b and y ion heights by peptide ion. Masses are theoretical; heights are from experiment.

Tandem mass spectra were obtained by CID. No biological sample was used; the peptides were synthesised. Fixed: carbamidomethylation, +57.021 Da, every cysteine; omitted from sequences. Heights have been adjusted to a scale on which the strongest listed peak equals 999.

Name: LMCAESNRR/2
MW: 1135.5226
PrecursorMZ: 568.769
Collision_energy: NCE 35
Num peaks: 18
175.12 272 y_1
245.13 218 b_2
266.65 164 y_4^2+
331.22 54 y_2
366.69 218 y_6^2+
405.16 545 b_3
445.26 91 y_3
446.71 726 y_7^2+
476.20 145 b_4
481.71 36 b_8^2+
512.23 726 y_8^2+
532.30 999 y_4
605.24 200 b_5
661.34 73 y_5
732.37 200 y_6
806.32 18 b_7
892.41 127 y_7
962.42 581 b_8

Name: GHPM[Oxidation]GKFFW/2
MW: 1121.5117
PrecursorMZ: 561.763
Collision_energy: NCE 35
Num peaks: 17
195.09 410 b_2
205.10 70 y_1
292.14 10 b_3
352.17 60 y_2
386.18 20 b_7^2+
439.18 30 b_4
459.72 240 b_8^2+
464.72 430 y_7^2+
496.20 20 b_5
499.23 20 y_3
533.25 50 y_8^2+
624.29 50 b_6
684.35 40 y_5
771.36 30 b_7
831.39 10 y_6
918.43 100 b_8
928.44 999 y_7

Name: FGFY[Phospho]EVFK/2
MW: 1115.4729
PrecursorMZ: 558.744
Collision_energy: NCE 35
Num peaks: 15
205.10 220 b_2
294.18 190 y_2
352.17 80 b_3
383.16 20 y_5^2+
393.25 170 y_3
456.70 999 y_6^2+
485.21 250 y_7^2+
522.29 160 y_4
595.20 100 b_4
724.24 100 b_5
765.32 709 y_5
823.31 140 b_6
912.39 839 y_6
969.41 749 y_7
970.37 430 b_7

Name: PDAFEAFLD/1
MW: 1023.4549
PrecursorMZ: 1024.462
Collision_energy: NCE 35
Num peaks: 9
431.19 70 b_4
560.24 210 b_5
594.28 20 y_5
631.27 340 b_6
741.35 20 y_6
778.34 729 b_7
812.38 20 y_7
891.42 999 b_8
927.41 20 y_8

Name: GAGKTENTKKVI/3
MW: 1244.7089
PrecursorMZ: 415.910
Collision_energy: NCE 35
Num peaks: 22
129.07 146 b_2
132.10 73 y_1
186.09 122 b_3
231.17 49 y_2
314.18 24 b_4
351.73 219 y_6^2+
359.27 49 y_3
380.19 73 b_8^2+
444.23 97 b_9^2+
466.77 560 y_8^2+
487.36 97 y_4
508.28 512 b_10^2+
530.82 146 y_9^2+
544.27 366 b_6
557.81 536 b_11^2+
559.33 999 y_10^2+
588.41 49 y_5
594.85 49 y_11^2+
658.32 49 b_7
702.45 49 y_6
759.36 49 b_8
887.46 49 b_9

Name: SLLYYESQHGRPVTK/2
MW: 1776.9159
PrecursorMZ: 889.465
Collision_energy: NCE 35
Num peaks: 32
314.21 123 b_3
397.74 15 y_7^2+
444.28 400 y_4
477.27 92 b_4
505.28 77 y_9^2+
561.27 31 b_9^2+
569.80 61 y_10^2+
600.38 154 y_5
640.33 123 b_5
651.33 323 y_11^2+
657.40 860 y_6
667.83 154 b_11^2+
716.35 154 b_12^2+
732.87 553 y_12^2+
765.89 569 b_13^2+
769.38 123 b_6
789.41 661 y_13^2+
794.46 860 y_7
816.41 461 b_14^2+
845.95 77 y_14^2+
856.41 184 b_7
922.52 215 y_8
984.47 46 b_8
1009.55 615 y_9
1121.53 492 b_9
1138.60 522 y_10
1178.55 169 b_10
1301.66 446 y_11
1334.65 999 b_11
1464.72 184 y_12
1530.77 77 b_13
1577.81 61 y_13

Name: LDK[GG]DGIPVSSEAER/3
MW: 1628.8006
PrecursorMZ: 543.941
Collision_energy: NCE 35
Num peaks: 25
304.16 20 y_2
339.66 20 y_6^2+
375.20 40 y_3
378.70 50 b_6^2+
427.22 60 b_7^2+
437.72 999 y_8^2+
471.26 10 b_3
476.76 90 b_8^2+
494.26 10 y_9^2+
504.24 30 y_4
520.27 50 b_9^2+
522.77 30 y_10^2+
563.79 10 b_10^2+
591.27 50 y_5
628.31 40 b_11^2+
643.30 20 b_5
663.83 20 b_12^2+
678.31 160 y_6
701.35 50 y_12^2+
728.35 10 b_13^2+
756.39 500 b_6
758.87 40 y_13^2+
777.37 30 y_7
874.43 80 y_8
952.51 20 b_8

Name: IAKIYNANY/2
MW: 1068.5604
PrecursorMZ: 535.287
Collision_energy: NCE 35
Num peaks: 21
182.08 390 y_1
185.13 170 b_2
295.19 10 b_5^2+
296.12 450 y_2
313.22 180 b_3
352.21 20 b_6^2+
367.16 220 y_3
387.73 60 b_7^2+
426.31 360 b_4
443.23 40 y_7^2+
444.75 789 b_8^2+
478.75 20 y_8^2+
481.20 649 y_4
589.37 999 b_5
644.27 300 y_5
703.41 360 b_6
757.35 470 y_6
774.45 589 b_7
885.45 579 y_7
888.49 799 b_8
956.48 130 y_8

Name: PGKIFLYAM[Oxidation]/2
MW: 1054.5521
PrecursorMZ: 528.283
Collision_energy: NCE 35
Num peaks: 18
166.05 559 y_1
198.63 20 b_4^2+
237.09 569 y_2
283.18 370 b_3
396.26 450 b_4
400.15 959 y_3
410.24 10 b_7^2+
445.76 410 b_8^2+
451.25 150 y_7^2+
513.24 669 y_4
543.33 440 b_5
656.41 959 b_6
660.31 390 y_5
773.39 60 y_6
819.48 869 b_7
890.51 999 b_8
901.49 60 y_7
958.51 80 y_8

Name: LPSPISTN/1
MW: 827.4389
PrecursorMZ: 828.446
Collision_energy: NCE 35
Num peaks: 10
298.18 130 b_3
321.14 70 y_3
395.23 160 b_4
434.22 30 y_4
508.31 340 b_5
531.28 999 y_5
595.34 120 b_6
618.31 290 y_6
696.39 180 b_7
715.36 260 y_7

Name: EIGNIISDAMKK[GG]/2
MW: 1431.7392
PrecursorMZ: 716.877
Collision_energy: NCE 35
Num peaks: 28
243.13 50 b_2
261.16 140 y_1
300.16 60 b_3
389.25 210 y_2
397.20 60 y_6^2+
414.20 110 b_4
453.74 30 y_7^2+
510.28 280 y_8^2+
520.29 150 y_3
527.28 190 b_5
567.30 80 y_9^2+
586.80 110 b_11^2+
591.33 240 y_4
595.81 250 y_10^2+
640.37 130 b_6
652.36 240 y_11^2+
706.36 220 y_5
727.40 20 b_7
793.39 979 y_6
842.43 90 b_8
906.47 999 y_7
913.46 80 b_9
1019.56 140 y_8
1044.50 80 b_10
1133.60 40 y_9
1172.60 90 b_11
1190.62 110 y_10
1303.70 10 y_11

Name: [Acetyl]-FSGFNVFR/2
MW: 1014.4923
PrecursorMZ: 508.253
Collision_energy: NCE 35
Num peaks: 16
175.12 70 y_1
277.12 70 b_2
322.19 330 y_2
334.14 80 b_3
341.69 210 y_5^2+
370.20 10 y_6^2+
413.71 999 y_7^2+
421.26 100 y_3
481.21 200 b_4
535.30 260 y_4
595.25 50 b_5
682.37 160 y_5
694.32 290 b_6
739.39 200 y_6
826.42 210 y_7
841.39 110 b_7

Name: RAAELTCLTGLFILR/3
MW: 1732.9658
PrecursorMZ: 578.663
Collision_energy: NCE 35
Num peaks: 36
175.12 90 y_1
201.15 30 y_3^2+
228.15 20 b_2
271.16 10 b_5^2+
288.20 140 y_2
299.18 20 b_3
321.68 20 b_6^2+
331.22 10 y_5^2+
359.73 30 y_6^2+
401.29 260 y_3
410.26 150 y_7^2+
428.23 40 b_4
458.24 260 b_8^2+
466.80 50 y_8^2+
508.76 629 b_9^2+
537.27 130 b_10^2+
541.31 110 b_5
546.82 80 y_9^2+
548.36 549 y_4
593.82 400 b_11^2+
597.34 50 y_10^2+
642.36 80 b_6
653.88 60 y_11^2+
661.44 140 y_5
667.35 440 b_12^2+
718.46 480 y_6
723.89 240 b_13^2+
753.92 240 y_13^2+
780.43 999 b_14^2+
789.44 20 y_14^2+
802.39 110 b_7
819.51 230 y_7
915.47 90 b_8
932.59 60 y_8
1016.52 10 b_9
1073.54 40 b_10